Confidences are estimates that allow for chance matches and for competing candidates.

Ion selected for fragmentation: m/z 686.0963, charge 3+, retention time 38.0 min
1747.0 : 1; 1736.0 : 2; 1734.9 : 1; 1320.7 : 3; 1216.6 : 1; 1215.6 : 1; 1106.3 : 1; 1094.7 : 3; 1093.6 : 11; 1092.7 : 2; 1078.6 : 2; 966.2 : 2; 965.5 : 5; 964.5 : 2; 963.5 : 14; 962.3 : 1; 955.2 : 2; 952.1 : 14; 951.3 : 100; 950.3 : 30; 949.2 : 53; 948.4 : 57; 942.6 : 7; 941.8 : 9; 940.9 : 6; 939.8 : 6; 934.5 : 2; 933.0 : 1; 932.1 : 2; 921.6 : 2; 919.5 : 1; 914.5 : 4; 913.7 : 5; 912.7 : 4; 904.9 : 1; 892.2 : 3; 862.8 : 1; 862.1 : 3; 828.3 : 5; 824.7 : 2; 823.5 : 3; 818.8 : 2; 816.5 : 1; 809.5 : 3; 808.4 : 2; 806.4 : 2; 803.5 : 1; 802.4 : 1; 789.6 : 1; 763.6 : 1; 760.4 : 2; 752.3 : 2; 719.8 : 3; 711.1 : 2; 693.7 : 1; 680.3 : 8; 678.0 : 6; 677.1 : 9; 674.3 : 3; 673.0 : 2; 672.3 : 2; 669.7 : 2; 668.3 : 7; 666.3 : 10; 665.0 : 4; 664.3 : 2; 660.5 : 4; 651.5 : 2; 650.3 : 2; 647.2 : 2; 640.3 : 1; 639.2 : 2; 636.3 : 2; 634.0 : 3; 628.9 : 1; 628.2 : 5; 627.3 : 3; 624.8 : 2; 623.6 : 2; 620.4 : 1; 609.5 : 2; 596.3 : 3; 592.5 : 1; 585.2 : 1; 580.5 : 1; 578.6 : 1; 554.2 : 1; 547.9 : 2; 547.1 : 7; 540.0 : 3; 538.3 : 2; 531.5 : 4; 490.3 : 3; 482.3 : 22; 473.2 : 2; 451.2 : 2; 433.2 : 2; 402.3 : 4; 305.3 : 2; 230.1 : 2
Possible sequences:
- [TMTpro]-K[TMTpro]QLDK[TMTpro]EQVR (firm)
PTMs: a TMTpro tag on the N-terminus, a TMTpro tag on K1 and a TMTpro tag on K5; Elemental formula: C72[13C]21H161N19[15N]6O25; Theoretical neutral mass: 2055.2622 Da; Bonds covered: 7 of 8; Protein match: Ribosomal L1 domain-containing protein 1 (RSL1D1, O76021); Position in protein: 29-37; Neutral mass: 2055.267 Da; Residues whose order the peaks leave open: K5-E6
Labelled peaks: y3 at 402.3, y5^2+ at 482.3, b4-H2O^2+ at 538.3, y6^2+ at 540.0, y7^2+ at 596.3, y8^2+ at 660.5, p-H2O^3+ at 680.3, b6^2+ at 828.3, b7^2+ at 892.2, b8^2+ at 941.8, y5 at 963.5, y5 isotope at 964.5, b4 at 1093.6, b4 isotope at 1094.7

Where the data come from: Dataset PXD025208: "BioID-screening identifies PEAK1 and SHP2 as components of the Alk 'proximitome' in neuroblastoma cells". The sample was obtained from Homo sapiens. The sample: strain: neuroblastoma cell line expressing inducible ALK-BirA*; material: cells; extract: streptavidin pull-down of biotinylated proteins. Digestion protease: trypsin. The peptide ions were fragmented by CID; the mass spectrometer was Orbitrap Fusion Lumos. Fragment tolerance: 0.5 m/z.